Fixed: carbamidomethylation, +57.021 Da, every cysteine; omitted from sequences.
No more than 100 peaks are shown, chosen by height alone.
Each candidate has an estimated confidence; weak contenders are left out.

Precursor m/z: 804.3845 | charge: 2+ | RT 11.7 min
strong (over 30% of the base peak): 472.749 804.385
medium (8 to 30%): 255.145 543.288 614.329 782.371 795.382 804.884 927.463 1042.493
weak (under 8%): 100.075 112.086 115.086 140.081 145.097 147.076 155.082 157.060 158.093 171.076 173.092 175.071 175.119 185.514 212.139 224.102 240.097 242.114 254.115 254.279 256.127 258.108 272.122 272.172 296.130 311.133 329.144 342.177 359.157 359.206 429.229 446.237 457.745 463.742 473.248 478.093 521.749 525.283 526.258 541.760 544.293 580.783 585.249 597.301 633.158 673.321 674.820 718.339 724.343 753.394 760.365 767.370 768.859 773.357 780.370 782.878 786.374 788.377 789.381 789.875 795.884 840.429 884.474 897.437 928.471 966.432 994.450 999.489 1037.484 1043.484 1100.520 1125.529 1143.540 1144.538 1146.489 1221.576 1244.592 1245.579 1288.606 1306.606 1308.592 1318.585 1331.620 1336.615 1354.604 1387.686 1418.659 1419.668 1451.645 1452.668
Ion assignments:
  112.086 imm. R-NH3
  145.097 a2
  147.076 internal-SS-CO
  155.082 b2-H2O
  157.060 internal-SS-H2O
  158.093 y1-NH3
  173.092 b2
  175.071 internal-SS
  175.119 y1
  242.114 b3-H2O
  254.115 internal-PSS-H2O
  255.145 y2-NH3
  256.127 internal-APS
  272.122 internal-PSS
  272.172 y2
  329.144 b4-H2O
  342.177 y3-NH3
  359.206 y3
  429.229 y8++
  446.237 y4
  463.742 y9-H2O++
  472.749 y9++
  473.248 y9++ isotope
  521.749 y10-NH3++
  525.283 y5-H2O
  526.258 y5-NH3
  543.288 y5
  544.293 y5 isotope
  580.783 y11++
  597.301 y6-NH3
  614.329 y6
  674.820 y13++
  718.339 y14++
  753.394 y7-NH3
  760.365 y15-NH3++
  768.859 y15++
  795.382 parent-H2O++
  795.884 parent-H2O++ isotope
  804.385 parent++
  804.884 parent++ isotope
  840.429 y8-NH3
  927.463 y9-NH3
  928.471 y9-NH3 isotope
  994.450 b10
  1042.493 y10-NH3
  1143.540 y11-NH3
  1144.538 y11-NH3 isotope
  1244.592 y12-NH3
  1318.585 b14-H2O
  1331.620 y13-NH3
  1336.615 b14
  1418.659 y14-NH3
  1419.668 y14-NH3 isotope
Interpretation: ATSSTTDSSRAPSSPR, 99%
Modified residues: none | Theoretical neutral mass: 1606.7547 Da | Precursor error: -0.2 ppm | Matched intensity: 78% | Bond coverage: 12 of 15 | Neutral mass: 1606.754 Da

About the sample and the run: Ion dissociation was performed by HCD. No biological sample was used; the peptides were synthesised.